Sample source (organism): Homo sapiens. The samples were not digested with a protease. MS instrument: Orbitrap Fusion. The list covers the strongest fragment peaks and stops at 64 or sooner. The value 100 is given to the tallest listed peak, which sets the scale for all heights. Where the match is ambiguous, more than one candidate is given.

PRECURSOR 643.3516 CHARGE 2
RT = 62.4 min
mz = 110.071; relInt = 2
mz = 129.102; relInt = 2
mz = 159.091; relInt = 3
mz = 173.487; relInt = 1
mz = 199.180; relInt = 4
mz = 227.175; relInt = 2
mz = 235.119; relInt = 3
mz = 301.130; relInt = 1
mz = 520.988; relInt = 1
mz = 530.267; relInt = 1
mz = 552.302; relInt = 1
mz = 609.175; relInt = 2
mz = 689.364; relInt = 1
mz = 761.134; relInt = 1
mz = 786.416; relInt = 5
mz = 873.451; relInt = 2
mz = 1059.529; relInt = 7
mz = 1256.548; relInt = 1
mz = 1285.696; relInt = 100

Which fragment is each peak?
y4	552.302
y5 +H	689.364
y6 +P	786.416
y7 +S	873.451
y8 +W	1059.529
y8 2+	530.267
b2 +IL	227.175
a2	199.180
precursor	1285.696
H immonium	110.071
W immonium	159.091

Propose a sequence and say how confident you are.
ILWSPHYKEL
Match confidence: 99%

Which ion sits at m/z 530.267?
At m/z 530.267 the ion is y8 2+, which denotes the last 8 residues (WSPHYKEL), charge 2+.

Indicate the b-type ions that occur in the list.
b2.

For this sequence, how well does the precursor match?
The m/z should be 643.3506 in theory, so the error is +1.5 ppm.

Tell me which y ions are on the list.
y4, y5, y6, y7 and y8.